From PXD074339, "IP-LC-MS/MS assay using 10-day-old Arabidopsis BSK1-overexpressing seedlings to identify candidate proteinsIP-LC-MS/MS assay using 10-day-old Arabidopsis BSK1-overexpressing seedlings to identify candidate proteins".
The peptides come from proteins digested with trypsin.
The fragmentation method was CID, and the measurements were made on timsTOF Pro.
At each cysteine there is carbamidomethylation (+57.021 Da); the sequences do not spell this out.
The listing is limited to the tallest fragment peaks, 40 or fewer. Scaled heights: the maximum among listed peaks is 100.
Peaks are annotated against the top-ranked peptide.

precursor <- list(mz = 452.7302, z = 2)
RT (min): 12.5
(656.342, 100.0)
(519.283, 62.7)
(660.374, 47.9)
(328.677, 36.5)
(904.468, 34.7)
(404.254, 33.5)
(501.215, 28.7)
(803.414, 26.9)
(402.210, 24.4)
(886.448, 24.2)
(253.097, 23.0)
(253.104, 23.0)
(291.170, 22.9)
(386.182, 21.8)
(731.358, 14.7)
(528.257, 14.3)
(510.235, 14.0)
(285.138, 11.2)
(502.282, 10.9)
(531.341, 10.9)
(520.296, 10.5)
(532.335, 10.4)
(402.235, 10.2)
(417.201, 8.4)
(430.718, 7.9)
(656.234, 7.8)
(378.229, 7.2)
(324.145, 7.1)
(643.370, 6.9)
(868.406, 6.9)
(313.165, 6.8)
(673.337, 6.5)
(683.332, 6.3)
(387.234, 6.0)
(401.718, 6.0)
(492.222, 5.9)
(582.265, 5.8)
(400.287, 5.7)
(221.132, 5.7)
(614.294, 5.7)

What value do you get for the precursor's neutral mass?
903.446 Da, calculated as (m/z − 1.00728) × 2.

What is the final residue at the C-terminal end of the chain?
It is lysine (K).

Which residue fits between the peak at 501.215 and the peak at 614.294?
Taking the difference yields 113.079, in agreement with leucine or isoleucine (L/I), residue mass 113.084.

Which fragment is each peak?
| m/z | ion |
|---|---|
| 656.342 | y6 |
| 519.283 | y5 |
| 328.677 | y6++ |
| 904.468 | prec |
| 404.254 | y4 |
| 501.215 | b4 |
| 803.414 | y7 |
| 402.210 | y7++ |
| 253.097 | HD internal |
| 291.170 | y3 |
| 386.182 | b3 |
| 285.138 | FH internal |
| 221.132 | a2 |
| 614.294 | b5 |

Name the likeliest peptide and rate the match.
TFHDLSGK
Match probability: 99%